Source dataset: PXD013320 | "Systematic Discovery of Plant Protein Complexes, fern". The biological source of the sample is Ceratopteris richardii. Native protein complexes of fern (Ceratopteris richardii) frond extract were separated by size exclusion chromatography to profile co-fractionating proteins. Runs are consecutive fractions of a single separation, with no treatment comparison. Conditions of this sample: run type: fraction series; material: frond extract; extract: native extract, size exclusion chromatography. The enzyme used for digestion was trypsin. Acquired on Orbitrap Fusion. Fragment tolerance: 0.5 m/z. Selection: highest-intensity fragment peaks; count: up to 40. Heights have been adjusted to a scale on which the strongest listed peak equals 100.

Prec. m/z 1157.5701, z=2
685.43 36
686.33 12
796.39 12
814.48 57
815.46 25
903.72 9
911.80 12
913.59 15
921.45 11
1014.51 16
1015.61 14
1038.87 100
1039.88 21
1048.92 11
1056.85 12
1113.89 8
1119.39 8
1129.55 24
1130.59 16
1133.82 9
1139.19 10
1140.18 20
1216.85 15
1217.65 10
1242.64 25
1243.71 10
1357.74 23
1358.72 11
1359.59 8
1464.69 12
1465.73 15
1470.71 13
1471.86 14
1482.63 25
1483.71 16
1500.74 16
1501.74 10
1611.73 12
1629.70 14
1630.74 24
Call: TYSSYLELDLDTVEPSLSGPK [90%]
Modified residues: none
Formula: C103H160N22O38
Calculated mass: 2313.1264 Da
Bond coverage: 8 of 20
Order taken from the database: T1-E7, P15-K21
Explained peaks:
814.48 y8
685.43 y7
815.46 y8 iso1
1242.64 y12
1482.63 b13-H2O
1129.55 y11
1357.74 y13
1500.74 b13
1483.71 b13-H2O iso1
1014.51 y10
1130.59 y11 iso1
913.59 y9
1471.86 y14 iso1
1629.70 b14
1470.71 y14
796.39 y8-H2O
686.33 y7 iso1
1611.73 b14-H2O
1358.72 y13 iso1
1243.71 y12 iso1
1501.74 b13 iso1